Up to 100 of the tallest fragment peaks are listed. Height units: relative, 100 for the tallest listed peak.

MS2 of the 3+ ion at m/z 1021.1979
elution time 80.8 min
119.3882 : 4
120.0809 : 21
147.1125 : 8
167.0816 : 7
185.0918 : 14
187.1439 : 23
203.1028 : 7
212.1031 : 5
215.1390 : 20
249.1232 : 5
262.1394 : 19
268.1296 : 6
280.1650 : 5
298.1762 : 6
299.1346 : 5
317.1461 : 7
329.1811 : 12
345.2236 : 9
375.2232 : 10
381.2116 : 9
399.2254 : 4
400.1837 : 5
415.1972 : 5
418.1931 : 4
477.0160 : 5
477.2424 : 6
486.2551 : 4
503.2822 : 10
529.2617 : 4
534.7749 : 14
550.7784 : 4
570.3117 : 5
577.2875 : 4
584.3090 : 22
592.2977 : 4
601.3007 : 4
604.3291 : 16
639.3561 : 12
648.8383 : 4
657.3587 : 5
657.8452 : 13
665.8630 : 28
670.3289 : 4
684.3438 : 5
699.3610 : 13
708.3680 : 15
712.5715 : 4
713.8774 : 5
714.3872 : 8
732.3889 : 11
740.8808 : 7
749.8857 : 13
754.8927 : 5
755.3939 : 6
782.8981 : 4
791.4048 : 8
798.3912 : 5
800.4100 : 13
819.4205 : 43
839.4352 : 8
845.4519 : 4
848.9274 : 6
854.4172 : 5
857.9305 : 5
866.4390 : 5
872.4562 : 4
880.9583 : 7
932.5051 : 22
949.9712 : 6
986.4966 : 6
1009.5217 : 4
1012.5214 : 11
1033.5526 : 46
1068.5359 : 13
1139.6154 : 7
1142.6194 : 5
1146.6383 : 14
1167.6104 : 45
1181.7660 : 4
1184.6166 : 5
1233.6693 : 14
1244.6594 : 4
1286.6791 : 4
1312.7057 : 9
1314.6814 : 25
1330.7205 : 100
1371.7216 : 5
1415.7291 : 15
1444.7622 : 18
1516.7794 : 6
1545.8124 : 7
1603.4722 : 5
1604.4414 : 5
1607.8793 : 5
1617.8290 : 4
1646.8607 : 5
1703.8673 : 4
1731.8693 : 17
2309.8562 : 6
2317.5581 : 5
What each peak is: 147.1125 (y1) | 262.1394 (y2) | 375.2232 (y3) | 503.2822 (y4) | 604.3291 (y5) | 732.3889 (y6) | 819.4205 (y7) | 932.5051 (y8) | 1033.5526 (y9) | 1146.6383 (y10) | 1233.6693 (y11) | 1330.7205 (y12) | 665.8630 (y12^2) | 1444.7622 (y13) | 1545.8124 (y14) | 1646.8607 (y15) | 215.1390 (b2) | 329.1811 (b3) | 639.3561 (b6) | 1068.5359 (b11) | 534.7749 (b11^2) | 1167.6104 (b12) | 584.3090 (b12^2) | 1314.6814 (b13) | 657.8452 (b13^2) | 1415.7291 (b14) | 708.3680 (b14^2) | 1516.7794 (b15) | 1617.8290 (b16) | 1731.8693 (b17) | 866.4390 (b17^2) | 486.2551 (y4-NH3) | 1312.7057 (y12-H2O) | 713.8774 (y13-H2O^2) | 648.8383 (b13-H2O^2) | 699.3610 (b14-H2O^2) | 749.8857 (b15-H2O^2) | 800.4100 (b16-H2O^2) | 857.9305 (b17-NH3^2) | 949.9712 (b19-NH3^2) | 187.1439 (a2) | 1139.6154 (a12) | 1286.6791 (a13) | 1703.8673 (a17) | 167.0816 (internal-PS-H2O) | 185.0918 (internal-PS) | 203.1028 (internal-TT) | 212.1031 (internal-NP) | 249.1232 (internal-FT) | 280.1650 (internal-PSL-H2O) | 298.1762 (internal-PSL) | 299.1346 (internal-NPS) | 317.1461 (internal-TTN) | 399.2254 (internal-PSLT) | 400.1837 (internal-TNPS) | 418.1931 (internal-TTTN) | 529.2617 (internal-PSSSAV) | 120.0809 (imm(F))
Call: TLNPGRPSSSAVFTTTNPSLTLSQTQIDK
Confidence: 0.99
Runners-up: -
Chemical formula: C131H217N37O47 | Monoisotopic mass: 3060.5728 Da | Bond coverage: 21 of 28 | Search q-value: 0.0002 | Protein: Predicted membrane protein (A0A0F7SJ10) | Position in protein: 225-253 | Protein's organism: Phaffia rhodozyma | Precursor neutral mass: 3060.572 Da | Order taken from the database: T1-L2, P4-R6, P7-A11

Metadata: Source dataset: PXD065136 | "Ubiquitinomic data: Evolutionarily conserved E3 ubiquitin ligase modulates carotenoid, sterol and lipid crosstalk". Species of origin: Phaffia rhodozyma. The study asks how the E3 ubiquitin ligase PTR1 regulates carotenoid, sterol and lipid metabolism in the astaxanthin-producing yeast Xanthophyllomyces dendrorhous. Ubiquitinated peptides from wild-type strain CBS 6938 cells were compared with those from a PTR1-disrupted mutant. Experimental condition: strain: CBS 6938; material: cells; time: 12 h culture; extract: K-ε-GG ubiquitin remnant peptide enrichment. Enzyme used for proteolysis: trypsin. Mass spectrometer Q Exactive HF-X, fragmentation HCD.